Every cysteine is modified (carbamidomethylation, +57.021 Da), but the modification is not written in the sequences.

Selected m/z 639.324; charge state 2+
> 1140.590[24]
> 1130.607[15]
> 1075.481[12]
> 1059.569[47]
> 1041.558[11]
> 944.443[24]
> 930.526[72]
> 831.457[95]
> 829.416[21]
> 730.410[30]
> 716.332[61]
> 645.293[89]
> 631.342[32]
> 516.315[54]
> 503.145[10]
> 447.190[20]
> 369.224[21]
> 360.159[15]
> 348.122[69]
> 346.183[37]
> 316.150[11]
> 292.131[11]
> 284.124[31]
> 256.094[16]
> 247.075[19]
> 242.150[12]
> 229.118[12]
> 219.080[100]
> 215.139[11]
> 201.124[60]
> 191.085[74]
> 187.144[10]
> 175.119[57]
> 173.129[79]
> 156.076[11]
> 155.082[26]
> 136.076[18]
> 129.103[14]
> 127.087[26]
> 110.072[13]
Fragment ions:
155.082  b2-CH4SO
173.129  internal VT-CO
175.119  y1
191.085  a2
201.124  internal VT
219.080  b2
229.118  internal EV
284.124  b3-CH4SO
316.150  internal TVD
348.122  b3
447.190  b4
516.315  y4
631.342  y5
730.410  y6
831.457  y7
930.526  y8
1041.558  y9-H2O
1059.569  y9
1130.607  y10
Proposed peptide: M[Oxidation]AEVTVDLVER - confident
Mods: oxidation on M1; Calculated mass: 1276.6333 Da; Matched intensity: 65%; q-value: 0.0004; Measured neutral mass: 1276.633 Da; Stretches of unproven order: L8-E10

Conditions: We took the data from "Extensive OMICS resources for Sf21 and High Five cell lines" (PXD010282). Species listed for the study: Spodoptera frugiperda and Trichoplusia ni. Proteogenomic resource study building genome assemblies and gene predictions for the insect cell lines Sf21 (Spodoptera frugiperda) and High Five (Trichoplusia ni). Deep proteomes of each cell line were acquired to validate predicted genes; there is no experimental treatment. Experimental condition: strain: Sf21; material: cells; extract: tryptic peptides, high pH reversed-phase prefractionated; method: MaxQuant Andromeda peak list, HCD FTMS. Protease used: trypsin. Multiply charged fragments may be listed at their singly charged m/z, since the data were charge-deconvoluted.